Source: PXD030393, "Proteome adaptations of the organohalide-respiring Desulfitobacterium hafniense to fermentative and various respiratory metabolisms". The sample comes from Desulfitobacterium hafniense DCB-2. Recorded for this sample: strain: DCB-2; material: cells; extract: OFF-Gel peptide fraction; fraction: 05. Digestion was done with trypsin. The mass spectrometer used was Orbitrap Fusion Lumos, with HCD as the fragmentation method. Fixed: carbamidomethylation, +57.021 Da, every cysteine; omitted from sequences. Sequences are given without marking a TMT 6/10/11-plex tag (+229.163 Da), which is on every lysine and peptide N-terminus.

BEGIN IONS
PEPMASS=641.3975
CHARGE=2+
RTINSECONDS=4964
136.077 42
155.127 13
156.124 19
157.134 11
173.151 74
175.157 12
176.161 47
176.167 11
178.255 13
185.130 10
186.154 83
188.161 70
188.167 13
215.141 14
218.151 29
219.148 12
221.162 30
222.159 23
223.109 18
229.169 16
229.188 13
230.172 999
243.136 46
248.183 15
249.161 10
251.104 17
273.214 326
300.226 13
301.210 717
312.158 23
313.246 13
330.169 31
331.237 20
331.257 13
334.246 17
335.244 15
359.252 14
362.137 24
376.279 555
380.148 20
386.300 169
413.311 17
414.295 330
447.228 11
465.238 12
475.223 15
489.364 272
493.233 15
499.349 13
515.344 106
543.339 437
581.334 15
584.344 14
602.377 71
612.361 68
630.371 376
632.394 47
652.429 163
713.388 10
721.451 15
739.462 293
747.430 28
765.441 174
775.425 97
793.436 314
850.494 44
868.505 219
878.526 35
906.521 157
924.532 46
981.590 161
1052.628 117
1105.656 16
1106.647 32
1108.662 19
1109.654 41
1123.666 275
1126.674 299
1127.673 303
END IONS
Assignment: AIESYIK (99%)
Modifications: only the fixed ones
Formula: C54[13C]8H102N10[15N]2O16
Calculated monoisotopic mass: 1280.7746 Da
Precursor error: +4.6 ppm
Explained intensity: 77%
Cleavages seen: 6 of 6
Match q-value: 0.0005
Source protein: Urocanate reductase (Dhaf_4309, B8FUP4)
Location: 347-353
Taxon: Desulfitobacterium hafniense
Observed mass: 1280.780 Da
Order taken from the database: none
What each peak is: 376.279: y1 +K, 489.364: y2 +I, 652.429: y3 +Y, 739.462: y4 +S, 868.505: y5 +E, 981.590: y6 +I, 301.210: b1 +A, 414.295: b2 +I, 543.339: b3 +E, 630.371: b4 +S, 793.436: b5 +Y, 906.521: b6 +I, 359.252: y1-NH3, 721.451: y4-H2O, 850.494: y5-H2O, 612.361: b4-H2O, 775.425: b5-H2O, 273.214: a1, 386.300: a2, 515.344: a3, 602.377: a4, 765.441: a5, 878.526: a6, 632.394: precursor-H2O 2+, 215.141: IE-CO internal, 223.109: SY-CO internal, 243.136: IE internal, 251.104: SY internal, 312.158: IES-H2O internal, 330.169: IES internal, 362.137: ESY-H2O internal, 380.148: ESY internal, 493.233: IESY internal, 136.077: immonium Y, 230.172: cleaved tag